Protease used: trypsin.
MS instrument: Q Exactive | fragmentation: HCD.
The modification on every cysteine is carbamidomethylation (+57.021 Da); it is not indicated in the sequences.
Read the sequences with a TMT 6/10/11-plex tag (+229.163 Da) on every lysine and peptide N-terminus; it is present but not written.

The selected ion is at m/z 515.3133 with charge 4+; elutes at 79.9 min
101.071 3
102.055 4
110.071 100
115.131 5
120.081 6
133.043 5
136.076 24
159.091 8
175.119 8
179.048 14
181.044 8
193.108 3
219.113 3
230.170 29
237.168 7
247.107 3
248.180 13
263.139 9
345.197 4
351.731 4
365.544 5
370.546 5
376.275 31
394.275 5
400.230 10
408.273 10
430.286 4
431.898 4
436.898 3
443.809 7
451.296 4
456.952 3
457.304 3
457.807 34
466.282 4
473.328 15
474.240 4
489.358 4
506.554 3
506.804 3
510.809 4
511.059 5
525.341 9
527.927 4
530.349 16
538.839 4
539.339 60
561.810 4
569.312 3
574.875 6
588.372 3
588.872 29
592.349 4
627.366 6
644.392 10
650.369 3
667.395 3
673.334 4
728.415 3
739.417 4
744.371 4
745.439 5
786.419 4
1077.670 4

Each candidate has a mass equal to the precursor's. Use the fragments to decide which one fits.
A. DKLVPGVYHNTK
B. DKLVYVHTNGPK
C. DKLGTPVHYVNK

B, namely DKLVYVHTNGPK. Tally of matched b and y ions: 6 for A, 13 for B and 4 for C.

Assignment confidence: 99%
Annotation:
mz,ion
110.071,imm(H)
136.076,imm(Y)
230.170,cleaved tag
237.168,y2++
263.139,internal VY
345.197,b1+
351.731,b2++
376.275,y1+
408.273,b3++
457.807,b4++
473.328,y2+
510.809,precursor-H2O++++
511.059,precursor-NH3++++
530.349,y3+
539.339,b5++
588.872,b6++
627.366,y4-NH3+
644.392,y4+
728.415,y5-NH3+
745.439,y5+
1077.670,b5+